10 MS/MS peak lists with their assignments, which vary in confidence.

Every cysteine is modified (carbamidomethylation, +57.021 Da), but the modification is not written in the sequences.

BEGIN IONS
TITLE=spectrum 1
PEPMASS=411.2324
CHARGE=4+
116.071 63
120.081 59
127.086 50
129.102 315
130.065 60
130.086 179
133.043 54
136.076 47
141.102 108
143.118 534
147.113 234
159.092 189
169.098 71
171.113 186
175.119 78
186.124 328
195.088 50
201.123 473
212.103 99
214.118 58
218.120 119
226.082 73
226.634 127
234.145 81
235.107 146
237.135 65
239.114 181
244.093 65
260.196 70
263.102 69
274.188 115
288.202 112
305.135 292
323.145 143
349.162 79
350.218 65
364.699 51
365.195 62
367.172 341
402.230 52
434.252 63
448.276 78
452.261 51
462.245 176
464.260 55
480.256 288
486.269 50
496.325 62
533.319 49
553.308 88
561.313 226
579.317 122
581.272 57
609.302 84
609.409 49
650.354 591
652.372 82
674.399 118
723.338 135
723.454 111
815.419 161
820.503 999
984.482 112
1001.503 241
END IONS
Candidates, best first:
- HTQIENVPNLHVIK - almost certain
Modifications: none
Monoisotopic mass: 1640.8998 Da
Backbone bonds with an ion: 11 of 13
Residues the ladder does not order: H1-T2, H11-V12
Ions assigned: 820.503 = y7, 367.172 = b3, 129.102 = y1-H2O, 480.256 = b4, 147.113 = y1, 561.313 = internal-PNLHV, 239.114 = b2, 130.086 = y1-NH3, 462.245 = b4-H2O, 723.338 = b6, 674.399 = internal-PNLHVI, 723.454 = y6, 609.302 = b5, 349.162 = b3-H2O, 260.196 = y2, 350.218 = internal-LHV, 365.195 = internal-NLH, 496.325 = y4, 464.260 = internal-NLHV, 452.261 = a4, 609.409 = y5

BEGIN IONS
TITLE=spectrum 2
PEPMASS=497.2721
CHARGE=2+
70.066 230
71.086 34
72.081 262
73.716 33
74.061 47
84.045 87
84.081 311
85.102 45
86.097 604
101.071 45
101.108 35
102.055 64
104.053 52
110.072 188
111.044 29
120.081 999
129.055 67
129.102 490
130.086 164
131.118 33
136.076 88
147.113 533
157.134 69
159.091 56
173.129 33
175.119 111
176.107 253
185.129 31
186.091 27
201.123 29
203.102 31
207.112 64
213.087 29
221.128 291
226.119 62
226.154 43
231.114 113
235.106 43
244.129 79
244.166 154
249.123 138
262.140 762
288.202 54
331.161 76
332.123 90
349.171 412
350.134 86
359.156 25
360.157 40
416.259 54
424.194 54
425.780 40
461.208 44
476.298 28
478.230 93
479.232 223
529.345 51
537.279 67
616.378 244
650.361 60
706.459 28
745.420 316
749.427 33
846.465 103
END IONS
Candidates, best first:
- FTESLQLR - almost certain
Modifications: none
Monoisotopic mass: 992.5291 Da
Backbone bonds with an ion: 7 of 7
Residues the ladder does not order: none
Ions assigned: 120.081 = immonium F, 86.097 = immonium L/I, 745.420 = y6, 221.128 = a2, 616.378 = y5, 249.123 = b2, 231.114 = b2-H2O, 175.119 = y1, 846.465 = y7, 84.045 = immonium E-H2O, 102.055 = immonium E, 288.202 = y2, 416.259 = y3, 529.345 = y4, 74.061 = immonium T, 101.071 = immonium Q, 360.157 = b3-H2O

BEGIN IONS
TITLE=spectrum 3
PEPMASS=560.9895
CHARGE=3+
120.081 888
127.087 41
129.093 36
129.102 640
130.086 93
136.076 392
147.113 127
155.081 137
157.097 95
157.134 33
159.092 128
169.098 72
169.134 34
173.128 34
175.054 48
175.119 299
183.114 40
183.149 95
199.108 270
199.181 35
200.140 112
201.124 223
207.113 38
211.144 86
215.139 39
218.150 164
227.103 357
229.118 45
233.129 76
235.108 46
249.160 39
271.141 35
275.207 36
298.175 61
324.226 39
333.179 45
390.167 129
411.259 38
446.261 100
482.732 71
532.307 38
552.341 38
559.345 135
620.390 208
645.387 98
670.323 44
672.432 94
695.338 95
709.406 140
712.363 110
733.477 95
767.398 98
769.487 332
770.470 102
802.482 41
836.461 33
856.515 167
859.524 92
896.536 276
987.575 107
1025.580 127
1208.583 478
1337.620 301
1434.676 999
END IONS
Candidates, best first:
- VGNLEQAISPLIIDAK - almost certain
Modifications: none
Monoisotopic mass: 1679.9458 Da
Backbone bonds with an ion: 11 of 15
Residues the ladder does not order: V1-G2, L4-A7
Ions assigned: 129.102 = a2, 769.487 = y7, 201.124 = y2-NH3, 856.515 = y8, 218.150 = y2, 559.345 = y5, 147.113 = y1, 200.140 = y2-H2O, 712.363 = b7, 446.261 = y4, 157.097 = b2, 695.338 = b7-NH3, 672.432 = y6, 130.086 = y1-NH3, 298.175 = internal-ISP, 333.179 = y3, 324.226 = internal-PLI, 552.341 = internal-PLIID, 411.259 = internal-ISPL, 271.141 = b3

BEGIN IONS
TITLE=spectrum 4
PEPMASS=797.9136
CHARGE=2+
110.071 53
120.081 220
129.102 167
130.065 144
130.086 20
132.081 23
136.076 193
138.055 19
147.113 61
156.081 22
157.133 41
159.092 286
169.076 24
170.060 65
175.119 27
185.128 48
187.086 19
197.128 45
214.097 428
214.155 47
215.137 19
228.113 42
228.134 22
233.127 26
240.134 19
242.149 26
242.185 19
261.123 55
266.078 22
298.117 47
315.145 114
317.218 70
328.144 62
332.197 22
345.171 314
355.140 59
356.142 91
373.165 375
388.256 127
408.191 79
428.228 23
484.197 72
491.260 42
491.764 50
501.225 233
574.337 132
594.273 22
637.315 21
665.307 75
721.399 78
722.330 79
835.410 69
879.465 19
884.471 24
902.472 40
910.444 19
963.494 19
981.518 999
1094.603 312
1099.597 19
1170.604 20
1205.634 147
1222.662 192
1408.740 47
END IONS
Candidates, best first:
- WWQLPYFWAGIK - almost certain
Modifications: none
Monoisotopic mass: 1593.8133 Da
Backbone bonds with an ion: 10 of 11
Residues the ladder does not order: G10-I11
Ions assigned: 981.518 = y8, 373.165 = b2, 345.171 = a2, 1094.603 = y9, 159.092 = immonium W, 501.225 = b3, 120.081 = immonium F, 136.076 = immonium Y, 1222.662 = y10, 129.102 = y1-H2O, 1205.634 = y10-NH3, 574.337 = y5, 388.256 = y4, 315.145 = internal-WQ, 722.330 = internal-PYFWAG, 408.191 = internal-PYF, 721.399 = y6, 665.307 = internal-PYFWA, 484.197 = b3-NH3, 317.218 = y3, 147.113 = y1, 261.123 = internal-PY, 491.764 = y8++ iso1, 214.155 = internal-QL-CO, 1408.740 = y11, 491.260 = y8++, 242.149 = internal-QL, 233.127 = internal-PY-CO, 884.471 = y7, 428.228 = internal-WQL, 594.273 = internal-PYFW, 130.086 = y1-NH3, 242.185 = y2-H2O

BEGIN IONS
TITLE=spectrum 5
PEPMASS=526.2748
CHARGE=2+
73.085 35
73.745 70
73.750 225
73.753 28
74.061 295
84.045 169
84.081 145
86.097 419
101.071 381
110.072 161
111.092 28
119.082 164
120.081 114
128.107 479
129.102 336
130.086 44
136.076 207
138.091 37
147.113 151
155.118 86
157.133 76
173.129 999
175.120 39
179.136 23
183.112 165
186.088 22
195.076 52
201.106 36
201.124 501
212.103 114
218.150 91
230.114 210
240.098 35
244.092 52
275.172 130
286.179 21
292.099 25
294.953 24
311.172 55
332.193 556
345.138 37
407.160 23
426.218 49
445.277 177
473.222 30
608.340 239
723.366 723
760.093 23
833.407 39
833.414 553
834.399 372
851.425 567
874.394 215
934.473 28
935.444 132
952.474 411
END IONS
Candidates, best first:
- VTQDYLGGAK - almost certain
Modifications: none
Monoisotopic mass: 1050.5346 Da
Backbone bonds with an ion: 9 of 9
Residues the ladder does not order: none
Ions assigned: 173.129 = a2, 723.366 = y7, 851.425 = y8, 332.193 = y4, 833.414 = y8-H2O, 201.124 = b2, 86.097 = immonium L/I, 952.474 = y9, 101.071 = immonium Q, 834.399 = b8, 129.102 = y1-H2O, 74.061 = immonium T, 608.340 = y6, 230.114 = internal-TQ, 136.076 = immonium Y, 445.277 = y5, 84.045 = immonium Q-NH3, 183.112 = b2-H2O, 147.113 = y1, 84.081 = immonium K-NH3, 935.444 = y9-NH3, 275.172 = y3, 212.103 = internal-TQ-H2O, 218.150 = y2, 311.172 = b3-H2O, 244.092 = internal-QD, 426.218 = y8++, 130.086 = y1-NH3, 345.138 = internal-TQD, 407.160 = internal-QDY, 186.088 = internal-GGA

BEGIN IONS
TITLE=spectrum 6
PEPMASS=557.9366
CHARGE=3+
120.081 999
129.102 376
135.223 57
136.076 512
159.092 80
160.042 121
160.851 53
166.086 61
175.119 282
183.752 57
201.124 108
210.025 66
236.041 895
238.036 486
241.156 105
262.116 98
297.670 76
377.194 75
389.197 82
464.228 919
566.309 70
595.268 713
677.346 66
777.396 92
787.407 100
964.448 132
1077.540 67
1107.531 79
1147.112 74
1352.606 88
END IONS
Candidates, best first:
- GADLAHGVENLMSAMR - highly likely
Modifications: none
Monoisotopic mass: 1670.7869 Da
Backbone bonds with an ion: 6 of 15
Residues the ladder does not order: G1-H6, G7-N10, A14-M15
Ions assigned: 464.228 = y4, 595.268 = y5, 175.119 = y1, 964.448 = b10, 1107.531 = y10, 377.194 = y3, 1077.540 = b11

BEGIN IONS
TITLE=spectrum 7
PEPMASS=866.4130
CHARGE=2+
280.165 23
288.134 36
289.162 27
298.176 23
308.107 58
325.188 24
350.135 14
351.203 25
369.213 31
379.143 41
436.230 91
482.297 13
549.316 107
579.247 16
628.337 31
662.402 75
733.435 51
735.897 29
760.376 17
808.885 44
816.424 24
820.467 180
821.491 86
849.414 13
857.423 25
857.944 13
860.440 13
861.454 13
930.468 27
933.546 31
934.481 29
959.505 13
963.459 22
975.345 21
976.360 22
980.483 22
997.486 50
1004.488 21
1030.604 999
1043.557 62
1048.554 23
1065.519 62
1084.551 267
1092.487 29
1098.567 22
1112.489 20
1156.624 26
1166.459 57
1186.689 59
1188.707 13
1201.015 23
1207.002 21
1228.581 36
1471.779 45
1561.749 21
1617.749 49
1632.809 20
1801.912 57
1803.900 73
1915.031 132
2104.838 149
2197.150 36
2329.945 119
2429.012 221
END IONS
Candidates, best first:
- GALDFYMLSQCITGR - about even
Ions assigned: 1065.519 = y9, 1228.581 = y10, 934.481 = y8, 857.423 = prec-H2O++

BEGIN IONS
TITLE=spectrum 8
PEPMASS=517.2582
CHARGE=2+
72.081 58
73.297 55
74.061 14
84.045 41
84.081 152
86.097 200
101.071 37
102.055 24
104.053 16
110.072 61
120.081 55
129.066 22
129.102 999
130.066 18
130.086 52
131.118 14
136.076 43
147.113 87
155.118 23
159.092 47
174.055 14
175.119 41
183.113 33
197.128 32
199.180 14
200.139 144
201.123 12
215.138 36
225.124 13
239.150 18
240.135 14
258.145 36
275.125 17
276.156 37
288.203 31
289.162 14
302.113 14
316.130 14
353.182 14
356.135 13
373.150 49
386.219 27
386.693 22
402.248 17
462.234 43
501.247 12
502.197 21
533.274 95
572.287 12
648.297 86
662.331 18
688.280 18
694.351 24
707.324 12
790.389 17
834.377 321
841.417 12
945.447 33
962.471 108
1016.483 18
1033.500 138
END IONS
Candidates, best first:
- AKWDAWEK - almost certain
Modifications: none
Monoisotopic mass: 1032.5029 Da
Backbone bonds with an ion: 7 of 7
Residues the ladder does not order: none
Ions assigned: 129.102 = y1-H2O, 834.377 = y6, 84.081 = immonium K-NH3, 200.139 = b2, 962.471 = y7, 533.274 = y4, 147.113 = y1, 648.297 = y5, 130.086 = y1-NH3, 373.150 = internal-WDA, 159.092 = immonium W, 462.234 = y3, 84.045 = immonium E-H2O, 276.156 = y2, 258.145 = y2-H2O, 183.113 = b2-NH3, 945.447 = y7-NH3, 386.219 = b3, 102.055 = immonium E, 502.197 = internal-DAWE, 572.287 = b5, 501.247 = b4

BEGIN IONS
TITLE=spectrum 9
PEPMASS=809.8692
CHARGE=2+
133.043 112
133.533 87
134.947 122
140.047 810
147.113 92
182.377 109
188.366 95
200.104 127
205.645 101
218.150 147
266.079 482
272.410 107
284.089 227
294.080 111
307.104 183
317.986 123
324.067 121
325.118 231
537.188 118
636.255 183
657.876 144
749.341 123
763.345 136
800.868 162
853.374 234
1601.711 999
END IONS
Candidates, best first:
- QAGCHVIGTCSTEAK - highly likely
Modifications: only the fixed ones
Monoisotopic mass: 1617.7239 Da
Backbone bonds with an ion: 4 of 14
Residues the ladder does not order: Q1-A2, G3-I7, G8-E13
Ions assigned: 853.374 = y8, 636.255 = b6-NH3, 800.868 = prec-H2O++, 218.150 = y2, 200.104 = b2, 749.341 = b7-NH3, 537.188 = b5-NH3, 133.043 = immonium C(cam), 147.113 = y1

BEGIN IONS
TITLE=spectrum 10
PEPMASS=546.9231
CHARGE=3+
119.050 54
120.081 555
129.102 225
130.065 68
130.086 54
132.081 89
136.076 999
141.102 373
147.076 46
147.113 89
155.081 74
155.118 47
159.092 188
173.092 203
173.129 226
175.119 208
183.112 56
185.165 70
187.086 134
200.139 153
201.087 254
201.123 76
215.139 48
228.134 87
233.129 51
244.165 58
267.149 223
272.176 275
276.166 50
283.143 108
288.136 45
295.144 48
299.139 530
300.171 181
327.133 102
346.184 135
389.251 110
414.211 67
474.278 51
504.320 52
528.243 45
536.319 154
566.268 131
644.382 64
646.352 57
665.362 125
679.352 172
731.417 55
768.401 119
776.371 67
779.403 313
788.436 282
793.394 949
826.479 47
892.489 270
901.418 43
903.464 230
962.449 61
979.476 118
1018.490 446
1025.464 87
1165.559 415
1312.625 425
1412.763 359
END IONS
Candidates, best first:
- YYFFDDGSGLKGNR - almost certain
Modifications: none
Monoisotopic mass: 1637.7474 Da
Backbone bonds with an ion: 10 of 13
Residues the ladder does not order: G9-L10, G12-N13
Ions assigned: 136.076 = immonium Y, 120.081 = immonium F, 299.139 = a2, 1018.490 = y10, 1312.625 = y12, 1165.559 = y11, 788.436 = y8, 903.464 = y9, 175.119 = y1, 346.184 = y3, 327.133 = b2, 644.382 = y6, 731.417 = y7, 474.278 = y4

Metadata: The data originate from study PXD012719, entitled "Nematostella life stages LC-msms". The analysed material came from Nematostella vectensis. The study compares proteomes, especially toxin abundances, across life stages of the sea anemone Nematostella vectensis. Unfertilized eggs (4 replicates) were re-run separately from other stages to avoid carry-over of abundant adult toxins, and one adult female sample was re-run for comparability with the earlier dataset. The proteins underwent trypsin digestion. The instrument used was Q Exactive. Charge deconvolution was applied to those fragments whose charge was readable.